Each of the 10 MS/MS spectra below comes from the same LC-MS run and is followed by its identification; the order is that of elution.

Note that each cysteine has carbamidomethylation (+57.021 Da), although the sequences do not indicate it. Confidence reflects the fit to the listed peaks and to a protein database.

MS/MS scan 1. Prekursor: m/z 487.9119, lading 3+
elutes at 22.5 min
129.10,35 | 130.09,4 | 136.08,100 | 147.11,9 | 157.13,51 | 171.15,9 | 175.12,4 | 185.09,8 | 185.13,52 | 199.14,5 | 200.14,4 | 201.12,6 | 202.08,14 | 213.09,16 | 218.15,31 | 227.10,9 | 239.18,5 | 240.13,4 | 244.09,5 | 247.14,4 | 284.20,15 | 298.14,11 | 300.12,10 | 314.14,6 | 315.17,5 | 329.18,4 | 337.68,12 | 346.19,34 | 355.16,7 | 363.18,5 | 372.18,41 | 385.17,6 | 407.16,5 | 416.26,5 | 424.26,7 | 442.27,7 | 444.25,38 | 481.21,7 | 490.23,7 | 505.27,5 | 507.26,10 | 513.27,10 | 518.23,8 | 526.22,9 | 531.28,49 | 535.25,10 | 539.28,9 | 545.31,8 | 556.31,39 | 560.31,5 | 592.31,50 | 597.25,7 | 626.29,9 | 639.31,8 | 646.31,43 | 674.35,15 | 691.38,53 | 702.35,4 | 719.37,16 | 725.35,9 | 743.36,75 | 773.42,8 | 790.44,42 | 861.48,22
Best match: ALKENYPDSPEAK
Estimated confidence: 0.99
Identified fragments:
147.11 → y_1
218.15 → y_2
444.25 → y_4
531.28 → y_5
646.31 → y_6
743.36 → y_7
372.18 → y_7^2
639.31 → y_11^2
185.13 → b_2
442.27 → b_4
556.31 → b_5
719.37 → b_6
129.10 → y_1-18
130.09 → y_1-17
200.14 → y_2-18
201.12 → y_2-17
329.18 → y_3-18
513.27 → y_5-18
725.35 → y_7-18
363.18 → y_7-18^2
424.26 → b_4-18
539.28 → b_5-17
702.35 → b_6-17
157.13 → a_2
691.38 → a_6
185.09 → int. SP
213.09 → int. PD
227.10 → int. PE
244.09 → int. EN
298.14 → int. PEA
300.12 → int. PDS
314.14 → int. SPE
385.17 → int. SPEA
407.16 → int. ENY
526.22 → int. PDSPE
535.25 → int. KENY
597.25 → int. PDSPEA
136.08 → immonium Y
Probably co-isolated: SNVEELGAR, charge 2, m/z 487.75; its peaks: y_1 175.12, b_2 202.08, y_4 416.26, y_5 545.31, y_6 674.35, y_7 773.42

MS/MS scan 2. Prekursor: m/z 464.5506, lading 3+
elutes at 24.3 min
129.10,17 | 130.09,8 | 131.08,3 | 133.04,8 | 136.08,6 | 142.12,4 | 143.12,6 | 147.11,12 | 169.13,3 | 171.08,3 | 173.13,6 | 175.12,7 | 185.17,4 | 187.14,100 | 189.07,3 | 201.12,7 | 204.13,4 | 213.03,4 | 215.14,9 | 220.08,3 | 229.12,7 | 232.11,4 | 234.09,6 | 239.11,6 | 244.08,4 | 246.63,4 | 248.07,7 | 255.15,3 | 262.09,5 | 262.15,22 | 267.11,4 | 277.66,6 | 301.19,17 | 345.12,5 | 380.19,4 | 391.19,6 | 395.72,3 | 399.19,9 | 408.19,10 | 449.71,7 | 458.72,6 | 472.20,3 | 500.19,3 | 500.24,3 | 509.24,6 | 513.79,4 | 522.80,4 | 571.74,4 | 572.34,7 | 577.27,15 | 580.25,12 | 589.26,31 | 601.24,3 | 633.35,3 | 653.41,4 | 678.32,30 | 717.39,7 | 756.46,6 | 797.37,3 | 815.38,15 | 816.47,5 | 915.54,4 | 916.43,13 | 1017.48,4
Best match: TICTTHTWESR
Estimated confidence: 0.99
Identified fragments:
175.12 → y_1
262.15 → y_2
391.19 → y_3
678.32 → y_5
916.43 → y_7
458.72 → y_7^2
1017.48 → y_8
509.24 → y_8^2
589.26 → y_9^2
215.14 → b_2
408.19 → b_7^2
449.71 → y_7-18^2
500.24 → y_8-18^2
580.25 → y_9-18^2
797.37 → b_7-18
399.19 → b_7-18^2
187.14 → a_2
234.09 → int. CT-28
239.11 → int. TH
244.08 → int. CT-18
262.09 → int. CT
500.19 → int. CTTH
133.04 → immonium C(cam)

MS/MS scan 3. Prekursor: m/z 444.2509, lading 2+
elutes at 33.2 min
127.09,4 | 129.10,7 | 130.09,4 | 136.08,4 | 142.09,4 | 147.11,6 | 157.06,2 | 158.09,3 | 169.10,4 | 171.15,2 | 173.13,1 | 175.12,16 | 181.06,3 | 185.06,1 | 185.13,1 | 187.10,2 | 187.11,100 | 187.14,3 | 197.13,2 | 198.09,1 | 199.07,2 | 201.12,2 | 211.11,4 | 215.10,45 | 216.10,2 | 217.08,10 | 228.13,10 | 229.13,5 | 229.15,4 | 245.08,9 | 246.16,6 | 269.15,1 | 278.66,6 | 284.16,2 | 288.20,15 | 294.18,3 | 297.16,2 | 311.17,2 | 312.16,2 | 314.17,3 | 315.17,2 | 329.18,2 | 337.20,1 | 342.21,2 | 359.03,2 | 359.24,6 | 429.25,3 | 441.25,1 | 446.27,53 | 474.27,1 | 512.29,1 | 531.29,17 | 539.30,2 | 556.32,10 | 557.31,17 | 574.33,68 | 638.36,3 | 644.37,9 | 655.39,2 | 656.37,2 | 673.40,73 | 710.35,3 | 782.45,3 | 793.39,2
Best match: DVVQSLAR
Estimated confidence: 0.99
Identified fragments:
175.12 → y_1
246.16 → y_2
359.24 → y_3
446.27 → y_4
574.33 → y_5
673.40 → y_6
337.20 → y_6^2
215.10 → b_2
314.17 → b_3
158.09 → y_1-17
229.13 → y_2-17
342.21 → y_3-17
429.25 → y_4-17
556.32 → y_5-18
557.31 → y_5-17
278.66 → y_5-18^2
655.39 → y_6-18
656.37 → y_6-17
187.11 → a_2
173.13 → int. SL-28
185.13 → int. LA
198.09 → int. QS-18
201.12 → int. SL
216.10 → int. QS
228.13 → int. VQ
297.16 → int. VQS-18
311.17 → int. QSL-18
315.17 → int. VQS
329.18 → int. QSL

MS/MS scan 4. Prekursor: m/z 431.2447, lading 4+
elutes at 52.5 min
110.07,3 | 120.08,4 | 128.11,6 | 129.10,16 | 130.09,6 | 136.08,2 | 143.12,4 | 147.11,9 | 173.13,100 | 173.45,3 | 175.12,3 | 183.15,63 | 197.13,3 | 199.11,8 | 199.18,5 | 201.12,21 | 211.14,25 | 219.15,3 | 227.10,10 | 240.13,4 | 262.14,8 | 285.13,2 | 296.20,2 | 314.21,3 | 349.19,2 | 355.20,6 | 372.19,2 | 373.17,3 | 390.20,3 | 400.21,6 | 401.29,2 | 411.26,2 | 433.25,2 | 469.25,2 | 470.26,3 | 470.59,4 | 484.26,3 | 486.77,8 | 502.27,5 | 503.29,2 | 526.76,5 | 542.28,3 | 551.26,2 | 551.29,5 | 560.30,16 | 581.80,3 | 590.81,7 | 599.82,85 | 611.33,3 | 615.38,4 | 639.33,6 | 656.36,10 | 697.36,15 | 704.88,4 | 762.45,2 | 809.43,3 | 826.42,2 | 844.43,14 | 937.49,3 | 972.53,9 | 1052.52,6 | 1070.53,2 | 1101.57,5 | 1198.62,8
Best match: SIIPLPEKFHGLQDK
Estimated confidence: 0.99
Identified fragments:
147.11 → y_1
262.14 → y_2
390.20 → y_3
503.29 → y_4
560.30 → y_5
697.36 → y_6
349.19 → y_6^2
844.43 → y_7
972.53 → y_8
486.77 → y_8^2
1101.57 → y_9
551.29 → y_9^2
1198.62 → y_10
599.82 → y_10^2
400.21 → y_10^3
656.36 → y_11^2
704.88 → y_12^2
470.26 → y_12^3
201.12 → b_2
314.21 → b_3
411.26 → b_4
129.10 → y_1-18
130.09 → y_1-17
372.19 → y_3-18
373.17 → y_3-17
826.42 → y_7-18
590.81 → y_10-18^2
296.20 → b_3-18
173.13 → a_2
183.15 → int. IP-28
199.11 → int. PE-28
211.14 → int. IP
227.10 → int. PE
285.13 → int. FH
355.20 → int. PEK
502.27 → int. PEKF
639.33 → int. PEKFH
110.07 → immonium H
120.08 → immonium F
470.59 → y_12^3 M+1

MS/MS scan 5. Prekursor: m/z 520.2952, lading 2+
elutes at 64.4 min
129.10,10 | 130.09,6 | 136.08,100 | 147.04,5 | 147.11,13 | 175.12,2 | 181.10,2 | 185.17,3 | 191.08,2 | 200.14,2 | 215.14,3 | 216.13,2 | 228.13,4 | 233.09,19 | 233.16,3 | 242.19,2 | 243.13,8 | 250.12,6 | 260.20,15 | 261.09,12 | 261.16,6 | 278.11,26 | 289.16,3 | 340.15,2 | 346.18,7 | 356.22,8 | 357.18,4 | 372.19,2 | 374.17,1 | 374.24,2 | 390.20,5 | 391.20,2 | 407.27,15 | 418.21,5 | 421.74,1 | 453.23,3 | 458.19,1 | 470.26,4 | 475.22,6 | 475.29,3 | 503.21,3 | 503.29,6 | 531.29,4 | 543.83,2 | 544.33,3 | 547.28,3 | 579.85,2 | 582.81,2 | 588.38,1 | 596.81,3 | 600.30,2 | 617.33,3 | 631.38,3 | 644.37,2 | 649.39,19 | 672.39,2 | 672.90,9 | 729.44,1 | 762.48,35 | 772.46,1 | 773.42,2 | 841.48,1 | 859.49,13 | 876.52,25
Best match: YNLELFLK
Estimated confidence: 0.99
Identified fragments:
147.11 → y_1
260.20 → y_2
407.27 → y_3
649.39 → y_5
762.48 → y_6
876.52 → y_7
278.11 → b_2
391.20 → b_3
129.10 → y_1-18
130.09 → y_1-17
242.19 → y_2-18
631.38 → y_5-18
859.49 → y_7-17
261.09 → b_2-17
374.17 → b_3-17
503.21 → b_4-17
250.12 → a_2
200.14 → int. NL-28
215.14 → int. LE-28
228.13 → int. NL
233.16 → int. LF-28
243.13 → int. LE
261.16 → int. LF
356.22 → int. LEL
357.18 → int. NLE
372.19 → int. ELF-18
374.24 → int. LFL
390.20 → int. ELF
470.26 → int. NLEL
503.29 → int. LELF
136.08 → immonium Y
Probably co-isolated: SKFDAYRPQVIELLENR, charge 4, m/z 520.28; its peaks: y_1 175.12, b_2 216.13, y_2 289.16, y_3 418.21, y_4 531.29, y_5 644.37, y_6 773.42

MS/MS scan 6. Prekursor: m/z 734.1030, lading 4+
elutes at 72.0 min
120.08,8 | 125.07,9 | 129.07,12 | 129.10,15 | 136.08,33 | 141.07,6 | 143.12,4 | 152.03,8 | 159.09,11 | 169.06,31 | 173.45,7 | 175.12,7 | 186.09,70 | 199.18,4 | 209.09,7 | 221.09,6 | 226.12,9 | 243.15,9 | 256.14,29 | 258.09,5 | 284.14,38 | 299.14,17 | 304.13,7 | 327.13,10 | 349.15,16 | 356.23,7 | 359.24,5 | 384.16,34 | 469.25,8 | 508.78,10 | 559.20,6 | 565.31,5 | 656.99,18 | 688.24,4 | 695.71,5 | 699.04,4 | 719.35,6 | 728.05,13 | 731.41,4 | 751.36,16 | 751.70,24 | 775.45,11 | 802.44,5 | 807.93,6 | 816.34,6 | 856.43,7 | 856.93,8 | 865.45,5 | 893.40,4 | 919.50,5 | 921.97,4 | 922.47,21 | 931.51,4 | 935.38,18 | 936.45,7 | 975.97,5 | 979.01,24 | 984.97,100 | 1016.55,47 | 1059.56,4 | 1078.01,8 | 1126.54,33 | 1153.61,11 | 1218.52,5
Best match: GQYYGLPWPCWDEKHPGSPILYNR
Estimated confidence: 0.99
Identified fragments:
175.12 → y_1
565.31 → y_4
775.45 → y_6
919.50 → y_8
1016.55 → y_9
508.78 → y_9^2
1153.61 → y_10
856.43 → y_14^2
936.45 → y_15^2
984.97 → y_16^2
656.99 → y_16^3
1078.01 → y_17^2
1126.54 → y_18^2
751.36 → y_18^3
186.09 → b_2
349.15 → b_3
975.97 → y_16-18^2
169.06 → b_2-17
221.09 → int. YG
256.14 → int. PW-28
258.09 → int. PC
284.14 → int. PW
299.14 → int. YY-28
327.13 → int. YY
384.16 → int. YYG
559.20 → int. PCWD
688.24 → int. PCWDE
816.34 → int. PCWDEK
136.08 → immonium Y
159.09 → immonium W
751.70 → y_18^3 M+1
856.93 → y_14^2 M+1

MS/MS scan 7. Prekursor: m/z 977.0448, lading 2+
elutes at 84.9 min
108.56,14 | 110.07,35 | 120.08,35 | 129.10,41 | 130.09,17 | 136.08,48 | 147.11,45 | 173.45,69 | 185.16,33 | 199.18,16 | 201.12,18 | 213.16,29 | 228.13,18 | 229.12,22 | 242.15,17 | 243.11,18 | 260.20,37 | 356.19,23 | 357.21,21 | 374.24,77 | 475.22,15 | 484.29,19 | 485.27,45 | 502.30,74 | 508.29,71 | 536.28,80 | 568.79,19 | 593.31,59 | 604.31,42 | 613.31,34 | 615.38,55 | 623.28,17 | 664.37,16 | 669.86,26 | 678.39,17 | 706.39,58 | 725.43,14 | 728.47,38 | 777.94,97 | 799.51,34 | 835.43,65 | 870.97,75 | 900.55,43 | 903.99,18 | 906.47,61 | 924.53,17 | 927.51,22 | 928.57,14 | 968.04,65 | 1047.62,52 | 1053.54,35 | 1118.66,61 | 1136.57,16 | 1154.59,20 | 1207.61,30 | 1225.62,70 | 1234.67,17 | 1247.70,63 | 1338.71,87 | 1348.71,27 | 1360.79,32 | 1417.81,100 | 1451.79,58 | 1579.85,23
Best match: VIADHGLEAFTALIQNLK
Estimated confidence: 0.99
Identified fragments:
147.11 → y_1
260.20 → y_2
374.24 → y_3
502.30 → y_4
615.38 → y_5
728.47 → y_6
799.51 → y_7
900.55 → y_8
1047.62 → y_9
1118.66 → y_10
1247.70 → y_11
1360.79 → y_12
1417.81 → y_13
777.94 → y_14^2
870.97 → y_16^2
927.51 → y_17^2
213.16 → b_2
536.28 → b_5
593.31 → b_6
706.39 → b_7
835.43 → b_8
906.47 → b_9
1053.54 → b_10
1154.59 → b_11
1225.62 → b_12
613.31 → b_12^2
1338.71 → b_13
669.86 → b_13^2
1451.79 → b_14
1579.85 → b_15
903.99 → b_17^2
129.10 → y_1-18
130.09 → y_1-17
357.21 → y_3-17
484.29 → y_4-18
485.27 → y_4-17
1136.57 → b_11-18
568.79 → b_11-18^2
1207.61 → b_12-18
604.31 → b_12-18^2
185.16 → a_2
508.29 → a_5
678.39 → a_7
968.04 → parent-18^2
228.13 → int. NL
242.15 → int. IQ
243.11 → int. QN
356.19 → int. IQN
110.07 → immonium H
120.08 → immonium F

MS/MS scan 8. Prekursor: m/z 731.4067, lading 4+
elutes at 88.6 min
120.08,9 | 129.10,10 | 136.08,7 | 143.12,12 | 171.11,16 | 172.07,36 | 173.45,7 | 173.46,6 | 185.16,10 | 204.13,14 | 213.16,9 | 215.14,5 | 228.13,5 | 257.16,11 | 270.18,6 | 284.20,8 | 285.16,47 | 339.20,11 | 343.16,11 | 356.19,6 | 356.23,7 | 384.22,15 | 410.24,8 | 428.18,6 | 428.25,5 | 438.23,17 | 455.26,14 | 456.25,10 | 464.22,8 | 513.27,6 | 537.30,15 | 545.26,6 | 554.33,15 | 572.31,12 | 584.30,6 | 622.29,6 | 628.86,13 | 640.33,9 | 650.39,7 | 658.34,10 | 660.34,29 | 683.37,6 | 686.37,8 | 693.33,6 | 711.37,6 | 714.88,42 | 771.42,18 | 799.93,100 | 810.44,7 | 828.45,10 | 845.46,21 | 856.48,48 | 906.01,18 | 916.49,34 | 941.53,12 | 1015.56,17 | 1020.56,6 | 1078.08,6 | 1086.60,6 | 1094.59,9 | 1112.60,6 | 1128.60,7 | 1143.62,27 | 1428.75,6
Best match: GNLVAVITDGTAVLGLGDIGAVAGKPVMEGK
Estimated confidence: 0.99
Identified fragments:
204.13 → y_2
464.22 → y_4
660.34 → y_6
845.46 → y_8
916.49 → y_9
1015.56 → y_10
1086.60 → y_11
1143.62 → y_12
572.31 → y_12^2
628.86 → y_13^2
686.37 → y_14^2
1428.75 → y_15
714.88 → y_15^2
771.42 → y_16^2
799.93 → y_17^2
856.48 → y_18^2
906.01 → y_19^2
941.53 → y_20^2
1020.56 → y_22^2
1078.08 → y_23^2
1128.60 → y_24^2
172.07 → b_2
285.16 → b_3
384.22 → b_4
455.26 → b_5
554.33 → b_6
1112.60 → b_12
129.10 → y_1-18
438.23 → b_5-17
537.30 → b_6-17
650.39 → b_7-17
1094.59 → b_12-18
257.16 → a_3
356.23 → a_4
143.12 → int. VA-28
171.11 → int. VA
185.16 → int. LV-28
213.16 → int. LV
215.14 → int. IT
228.13 → int. NL
270.18 → int. VAV
284.20 → int. LVA
343.16 → int. GLGD

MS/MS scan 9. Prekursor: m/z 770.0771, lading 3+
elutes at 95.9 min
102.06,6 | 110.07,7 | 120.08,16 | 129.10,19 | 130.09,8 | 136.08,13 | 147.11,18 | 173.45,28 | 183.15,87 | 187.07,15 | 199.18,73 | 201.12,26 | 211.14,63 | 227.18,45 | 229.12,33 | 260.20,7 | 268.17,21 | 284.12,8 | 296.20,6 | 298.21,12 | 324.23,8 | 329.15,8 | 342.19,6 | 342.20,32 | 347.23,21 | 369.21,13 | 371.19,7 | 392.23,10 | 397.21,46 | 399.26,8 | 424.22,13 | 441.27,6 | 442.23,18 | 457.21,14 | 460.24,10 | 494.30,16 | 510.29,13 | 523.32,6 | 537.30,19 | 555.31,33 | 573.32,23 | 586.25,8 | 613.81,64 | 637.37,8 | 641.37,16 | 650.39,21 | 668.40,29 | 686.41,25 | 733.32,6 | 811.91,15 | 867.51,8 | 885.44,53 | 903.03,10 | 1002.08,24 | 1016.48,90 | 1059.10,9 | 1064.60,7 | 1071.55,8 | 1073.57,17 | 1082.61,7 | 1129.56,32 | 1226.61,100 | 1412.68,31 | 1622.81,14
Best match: IIATSSLPIGEPLMDEFFSLK
Estimated confidence: 0.99
Identified fragments:
147.11 → y_1
260.20 → y_2
347.23 → y_3
494.30 → y_4
641.37 → y_5
885.44 → y_7
1016.48 → y_8
1129.56 → y_9
1226.61 → y_10
613.81 → y_10^2
1412.68 → y_12
1622.81 → y_14
811.91 → y_14^2
227.18 → b_2
298.21 → b_3
399.26 → b_4
573.32 → b_6
686.41 → b_7
1082.61 → b_11
129.10 → y_1-18
130.09 → y_1-17
555.31 → b_6-18
668.40 → b_7-18
1064.60 → b_11-18
199.18 → a_2
183.15 → int. LP-28
187.07 → int. GE
201.12 → int. SL
211.14 → int. LP
268.17 → int. PIG
284.12 → int. GEP
324.23 → int. LPI
342.19 → int. PLM
397.21 → int. PIGE
457.21 → int. PLMD
586.25 → int. PLMDE
733.32 → int. PLMDEF
102.06 → immonium E
120.08 → immonium F

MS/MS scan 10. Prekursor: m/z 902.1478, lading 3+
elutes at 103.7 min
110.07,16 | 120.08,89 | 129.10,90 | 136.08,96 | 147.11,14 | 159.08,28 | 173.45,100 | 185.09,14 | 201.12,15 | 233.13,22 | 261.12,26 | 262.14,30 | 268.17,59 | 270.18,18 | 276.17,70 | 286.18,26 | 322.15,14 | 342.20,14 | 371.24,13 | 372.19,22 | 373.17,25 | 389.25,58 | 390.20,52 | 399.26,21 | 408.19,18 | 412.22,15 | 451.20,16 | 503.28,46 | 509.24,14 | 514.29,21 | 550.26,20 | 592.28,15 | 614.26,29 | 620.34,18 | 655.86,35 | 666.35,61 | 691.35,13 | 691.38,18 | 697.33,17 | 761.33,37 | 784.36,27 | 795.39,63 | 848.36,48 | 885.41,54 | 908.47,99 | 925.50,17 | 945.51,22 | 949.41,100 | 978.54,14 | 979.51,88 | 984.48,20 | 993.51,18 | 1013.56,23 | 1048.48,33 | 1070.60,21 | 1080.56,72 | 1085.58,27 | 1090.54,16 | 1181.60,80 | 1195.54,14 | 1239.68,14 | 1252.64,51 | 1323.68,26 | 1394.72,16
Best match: FKIPYFTTVAAAAAATTAIEYIQDK
Estimated confidence: 0.99
Identified fragments:
147.11 → y_1
262.14 → y_2
390.20 → y_3
503.28 → y_4
666.35 → y_5
795.39 → y_6
908.47 → y_7
979.51 → y_8
1080.56 → y_9
1181.60 → y_10
1252.64 → y_11
1323.68 → y_12
1394.72 → y_13
276.17 → b_2
389.25 → b_3
1239.68 → b_11
620.34 → b_11^2
655.86 → b_12^2
691.38 → b_13^2
129.10 → y_1-18
372.19 → y_3-18
373.17 → y_3-17
371.24 → b_3-18
201.12 → int. TV
233.13 → int. PY-28
261.12 → int. PY
408.19 → int. PYF
509.24 → int. PYFT
120.08 → immonium F
136.08 → immonium Y
Probably co-isolated: ATIIDPLNSPLMDEFVTSFYEM[Oxidation]R, charge 3, m/z 902.43; its peaks: b_3 286.18, y_2 322.15, b_4 399.26, y_3 451.20, b_5 514.29, y_4 614.26, y_5 761.33, y_6 848.36, b_9 925.50, y_7 949.41, y_8 1048.48, y_9 1195.54

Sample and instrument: Species listed for the study: Sulfurospirillum multivorans and Sulfurospirillum cavolei NBRC 109482. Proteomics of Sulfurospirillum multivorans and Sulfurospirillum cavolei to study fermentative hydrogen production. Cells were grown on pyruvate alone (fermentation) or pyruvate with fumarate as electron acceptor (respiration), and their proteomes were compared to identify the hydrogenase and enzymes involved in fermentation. The sample: material: cells; extract: crude extract, short SDS gel cleanup. Protease used: trypsin. MS instrument: Orbitrap Fusion | fragmentation: HCD.